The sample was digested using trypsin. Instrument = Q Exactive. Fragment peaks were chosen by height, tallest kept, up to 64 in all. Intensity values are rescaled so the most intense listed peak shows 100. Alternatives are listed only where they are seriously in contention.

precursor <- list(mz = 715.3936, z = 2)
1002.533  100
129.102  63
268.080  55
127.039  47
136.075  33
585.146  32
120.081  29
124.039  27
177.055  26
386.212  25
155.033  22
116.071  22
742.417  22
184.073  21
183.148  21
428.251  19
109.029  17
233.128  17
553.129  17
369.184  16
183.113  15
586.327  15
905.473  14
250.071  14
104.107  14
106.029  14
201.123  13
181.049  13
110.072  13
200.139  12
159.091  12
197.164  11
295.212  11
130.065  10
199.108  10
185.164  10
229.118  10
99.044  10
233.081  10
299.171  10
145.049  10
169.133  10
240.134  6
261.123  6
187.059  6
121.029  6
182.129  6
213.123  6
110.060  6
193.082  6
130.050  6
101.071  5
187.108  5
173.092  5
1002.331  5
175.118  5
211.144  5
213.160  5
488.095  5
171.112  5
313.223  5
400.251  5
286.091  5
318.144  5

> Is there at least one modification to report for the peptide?
No modifications to list.

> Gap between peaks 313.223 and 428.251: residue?
Spacing 115.028 -> aspartate (D), residue mass 115.027.

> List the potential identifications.
KALDPYGVTVPGGR
Match probability: 0.99

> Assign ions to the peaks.
| m/z | ion |
|---|---|
| 175.12 | y1 |
| 386.21 | y4 |
| 586.33 | y6 |
| 742.42 | y8 |
| 905.47 | y9 |
| 1002.53 | y10 |
| 200.14 | b2 |
| 313.22 | b3 |
| 428.25 | b4 |
| 369.18 | y4-17 |
| 182.13 | b2-18 |
| 183.11 | b2-17 |
| 295.21 | b3-18 |
| 400.25 | a4 |
| 318.14 | internal PYG |
| 136.08 | immonium Y |

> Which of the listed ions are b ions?
b2, b3 and b4.

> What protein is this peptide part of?
FAD-binding PCMH-type domain-containing protein (An07g02360, A0AAJ6Q9Y0), residues 145 to 158 (shared; other genes: 3).

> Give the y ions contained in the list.
y1, y4, y6, y8, y9 and y10.

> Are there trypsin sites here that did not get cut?
Missed after K1; count 1.